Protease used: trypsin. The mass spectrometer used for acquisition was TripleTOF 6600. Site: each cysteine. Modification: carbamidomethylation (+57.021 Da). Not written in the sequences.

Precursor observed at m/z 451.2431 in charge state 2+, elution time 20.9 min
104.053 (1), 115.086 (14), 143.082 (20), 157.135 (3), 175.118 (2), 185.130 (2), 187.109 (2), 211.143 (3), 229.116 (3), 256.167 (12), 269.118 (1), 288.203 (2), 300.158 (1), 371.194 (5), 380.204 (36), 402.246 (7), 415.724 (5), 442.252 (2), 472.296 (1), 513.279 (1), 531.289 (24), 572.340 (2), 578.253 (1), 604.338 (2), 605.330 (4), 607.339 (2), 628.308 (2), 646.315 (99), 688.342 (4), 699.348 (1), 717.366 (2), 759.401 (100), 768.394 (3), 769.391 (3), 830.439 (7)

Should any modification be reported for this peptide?
No, none.

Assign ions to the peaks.
m/z 175.118: y1+ +R
m/z 288.203: y2+ +L
m/z 402.246: y3+ +N
m/z 531.289: y4+ +E
m/z 646.315: y5+ +D
m/z 759.401: y6+ +L
m/z 380.204: y6++
m/z 830.439: y7+ +A
m/z 415.724: y7++
m/z 143.082: b2+ +AA
m/z 256.167: b3+ +L
m/z 371.194: b4+ +D
m/z 513.279: y4-H2O+
m/z 628.308: y5-H2O+
m/z 115.086: a2+
m/z 157.135: int AL-CO
m/z 185.130: int AL
m/z 300.158: int ALD

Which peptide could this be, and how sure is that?
* AALDENLR (90%)

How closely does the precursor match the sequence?
m/z calculated: 451.2405. Resulting error: +5.7 ppm.

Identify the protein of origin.
Pyrophosphate--fructose 6-phosphate 1-phosphotransferase subunit beta (PFP-BETA, A0A2R6QCT0), residues 91 to 98.

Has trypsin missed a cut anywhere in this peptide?
The peptide contains none.